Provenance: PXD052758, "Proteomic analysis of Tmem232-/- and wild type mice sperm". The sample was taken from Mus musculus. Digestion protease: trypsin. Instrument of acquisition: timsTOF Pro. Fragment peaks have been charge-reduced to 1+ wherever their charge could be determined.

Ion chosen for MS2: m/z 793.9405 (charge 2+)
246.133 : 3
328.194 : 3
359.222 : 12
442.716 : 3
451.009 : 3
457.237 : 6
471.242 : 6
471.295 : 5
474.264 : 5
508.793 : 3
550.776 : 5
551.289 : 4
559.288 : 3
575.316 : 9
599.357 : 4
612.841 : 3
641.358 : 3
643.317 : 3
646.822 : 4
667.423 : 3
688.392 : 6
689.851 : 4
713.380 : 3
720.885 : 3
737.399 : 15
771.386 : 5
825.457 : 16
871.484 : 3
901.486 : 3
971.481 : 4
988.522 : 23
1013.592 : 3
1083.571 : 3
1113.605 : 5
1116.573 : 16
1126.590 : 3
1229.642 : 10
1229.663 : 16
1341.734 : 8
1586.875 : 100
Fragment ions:
474.264,y4
575.316,y5
688.392,y6
825.457,y7
988.522,y8
1116.573,y9
1229.663,y10
737.399,y12^2
471.295,b4
599.357,b5
1113.605,b9
720.885,b12^2
457.237,y4-NH3
971.481,y8-NH3
1586.875,p
Proposed peptides:
* LMLIQYHLTQQAK (confidence 99%)
Modifications: none
Chemical formula: C72H119N19O19S
Calculated monoisotopic mass: 1585.8650 Da
Precursor error: +0.9 ppm
Explained intensity: 69%
Bonds covered: 9 of 12
Measured neutral mass: 1585.866 Da
Peptide ends: one end was not made by the enzyme